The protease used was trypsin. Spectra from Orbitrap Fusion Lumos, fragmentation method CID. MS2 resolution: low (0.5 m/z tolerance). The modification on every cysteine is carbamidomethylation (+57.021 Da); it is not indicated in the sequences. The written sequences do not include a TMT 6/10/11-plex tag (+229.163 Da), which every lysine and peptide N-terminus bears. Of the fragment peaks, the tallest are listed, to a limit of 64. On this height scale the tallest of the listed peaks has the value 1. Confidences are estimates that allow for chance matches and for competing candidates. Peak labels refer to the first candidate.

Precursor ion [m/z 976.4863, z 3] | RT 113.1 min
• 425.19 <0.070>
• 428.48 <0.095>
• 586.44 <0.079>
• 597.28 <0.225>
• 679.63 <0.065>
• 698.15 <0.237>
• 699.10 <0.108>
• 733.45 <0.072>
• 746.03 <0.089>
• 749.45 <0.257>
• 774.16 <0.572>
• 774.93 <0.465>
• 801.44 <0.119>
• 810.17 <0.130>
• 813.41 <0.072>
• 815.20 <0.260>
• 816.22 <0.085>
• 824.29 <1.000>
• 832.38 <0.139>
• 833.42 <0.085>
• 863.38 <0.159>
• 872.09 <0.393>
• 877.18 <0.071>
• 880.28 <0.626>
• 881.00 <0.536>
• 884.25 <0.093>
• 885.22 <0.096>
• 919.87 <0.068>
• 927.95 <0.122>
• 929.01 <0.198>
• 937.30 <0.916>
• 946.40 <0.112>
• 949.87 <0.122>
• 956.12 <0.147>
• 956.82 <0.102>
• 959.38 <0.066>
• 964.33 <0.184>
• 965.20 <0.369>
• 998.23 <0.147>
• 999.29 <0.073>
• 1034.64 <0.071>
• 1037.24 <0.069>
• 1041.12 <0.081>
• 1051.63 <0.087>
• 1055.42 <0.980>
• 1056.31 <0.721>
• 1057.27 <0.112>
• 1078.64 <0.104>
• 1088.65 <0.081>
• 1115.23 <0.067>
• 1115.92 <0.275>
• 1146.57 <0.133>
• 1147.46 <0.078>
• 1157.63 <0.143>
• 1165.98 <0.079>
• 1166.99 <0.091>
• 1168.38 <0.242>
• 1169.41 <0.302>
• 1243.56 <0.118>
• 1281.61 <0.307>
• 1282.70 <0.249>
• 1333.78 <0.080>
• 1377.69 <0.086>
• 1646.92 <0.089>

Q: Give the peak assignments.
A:
- y3, 425.19
- y5, 597.28
- y6, 698.15
- y7, 884.25
- y8, 998.23
- y9, 1055.42
- y10, 1168.38
- y11, 1281.61
- b4, 586.44
- b5, 733.45
- b6, 832.38
- b7, 946.40
- b9, 1146.57
- b12(2+), 746.03
- b13(2+), 774.16
- b14, 1646.92
- b14(2+), 824.29
- b15(2+), 880.28
- b16(2+), 937.30
- b17(2+), 965.20
- b19(2+), 1115.92
- b20(2+), 1165.98
- b23(2+), 1333.78
- y9-H2O, 1037.24
- b16-H2O(2+), 927.95
- y6 isotope, 699.10
- b6 isotope, 833.42
- y8 isotope, 999.29
- y9 isotope, 1056.31
- b9 isotope, 1147.46
- y11 isotope, 1282.70

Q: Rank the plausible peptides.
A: VVSAM[+15.9949]VNSLDDNGVLIGNWTGDYSR (high, 99%)

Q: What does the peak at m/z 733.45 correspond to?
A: That peak, m/z 733.45, is b5: the first 5 residues (VVSAM), charge 1+.

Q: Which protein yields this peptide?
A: Protein-glutamine gamma-glutamyltransferase K (Tgm1, Q9JLF6), residues 323 to 347.

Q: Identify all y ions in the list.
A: y3, y5, y6, y7, y8, y9, y10 and y11.

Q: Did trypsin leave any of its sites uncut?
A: No, none.